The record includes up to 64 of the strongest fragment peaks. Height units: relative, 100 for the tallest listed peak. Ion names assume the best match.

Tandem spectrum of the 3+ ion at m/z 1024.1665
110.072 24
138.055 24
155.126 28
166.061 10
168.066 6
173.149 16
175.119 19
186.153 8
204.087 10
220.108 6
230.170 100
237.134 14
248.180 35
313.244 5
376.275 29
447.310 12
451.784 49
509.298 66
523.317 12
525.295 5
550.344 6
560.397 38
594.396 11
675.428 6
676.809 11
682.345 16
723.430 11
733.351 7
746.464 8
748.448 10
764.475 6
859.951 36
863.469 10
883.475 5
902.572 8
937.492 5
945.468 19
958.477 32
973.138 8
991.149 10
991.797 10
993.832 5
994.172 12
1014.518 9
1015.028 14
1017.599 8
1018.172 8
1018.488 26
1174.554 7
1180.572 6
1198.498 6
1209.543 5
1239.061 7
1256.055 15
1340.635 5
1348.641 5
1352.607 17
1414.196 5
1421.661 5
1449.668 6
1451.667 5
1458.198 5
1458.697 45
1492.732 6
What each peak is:
* 110.072 = imm. H
* 230.170 = cleaved tag
* 237.134 = b_2
* 376.275 = y_1
* 447.310 = y_2
* 451.784 = y_6^2
* 509.298 = y_7^2
* 560.397 = y_3
* 594.396 = b_3
* 675.428 = y_4
* 676.809 = b_9^2
* 682.345 = y_10^2
* 723.430 = b_4
* 733.351 = b_10^2
* 746.464 = y_5
* 859.951 = y_13^2
* 883.475 = b_5
* 902.572 = y_6
* 945.468 = y_20^3
* 991.149 = y_21^3
* 1014.518 = y_16^2
* 1015.028 = y_16^2 13C
* 1017.599 = y_7
* 1018.172 = prec-H2O^3
* 1018.488 = prec-NH3^3
* 1174.554 = y_18^2
* 1180.572 = b_7
* 1239.061 = y_19^2
* 1256.055 = b_19^2
* 1352.607 = b_9
* 1492.732 = y_11
Suggested sequence: VHK[TMT6plex]EC[Carbamidomethyl]C[Carbamidomethyl]HGDLLEC[Carbamidomethyl]ADDRADLAK[TMT6plex]
Posterior probability: 0.99
PTMs: a TMT 6/10/11-plex tag on K3, carbamidomethylation on C5, carbamidomethylation on C6, carbamidomethylation on C13 and a TMT 6/10/11-plex tag on K22
Chemical formula: C121[13C]8H210N36[15N]2O42S3
Calculated mass: 3069.4836 Da
Matched intensity: 62%
Bond coverage: 18 of 21
Observed mass: 3069.478 Da

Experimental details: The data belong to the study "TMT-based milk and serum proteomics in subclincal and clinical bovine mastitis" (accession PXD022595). The sample was prepared from Bos taurus. Recorded for this sample: material: serum. For digestion, trypsin was used. Instrument | Q Exactive.